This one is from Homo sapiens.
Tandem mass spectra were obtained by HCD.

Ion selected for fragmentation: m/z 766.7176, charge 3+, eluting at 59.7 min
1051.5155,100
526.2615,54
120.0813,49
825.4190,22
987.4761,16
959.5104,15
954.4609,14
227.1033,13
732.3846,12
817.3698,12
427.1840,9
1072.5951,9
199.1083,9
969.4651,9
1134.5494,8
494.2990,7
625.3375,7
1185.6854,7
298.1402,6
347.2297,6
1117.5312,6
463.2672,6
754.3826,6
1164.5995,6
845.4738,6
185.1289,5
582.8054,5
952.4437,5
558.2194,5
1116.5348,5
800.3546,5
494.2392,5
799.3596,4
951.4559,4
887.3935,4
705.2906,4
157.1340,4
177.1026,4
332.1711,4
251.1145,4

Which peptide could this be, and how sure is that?
LASTNDSQLGFLPEAEMFSLK
Confidence: almost certain

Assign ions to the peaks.
  347.2297 y3
  494.2990 y4
  625.3375 y5
  754.3826 y6
  825.4190 y7
  954.4609 y8
  1051.5155 y9
  526.2615 y9^2
  1164.5995 y10
  582.8054 y10^2
  185.1289 b2
  817.3698 b8
  987.4761 b10
  1134.5494 b11
  732.3846 y13-H2O^2
  799.3596 b8-H2O
  969.4651 b10-H2O
  1116.5348 b11-H2O
  157.1340 a2
  199.1083 internal PE-CO
  227.1033 internal PE
  298.1402 internal PEA
  427.1840 internal PEAE
  705.2906 internal PEAEMF
  120.0813 immonium F
  1117.5312 b11-H2O isotope

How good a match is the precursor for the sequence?
The calculated value is m/z 766.7156, and the resulting error is +2.6 ppm.

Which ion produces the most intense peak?
The ion observed at m/z 1051.5155 is y9. It represents the last 9 residues (PEAEMFSLK), charge 1+.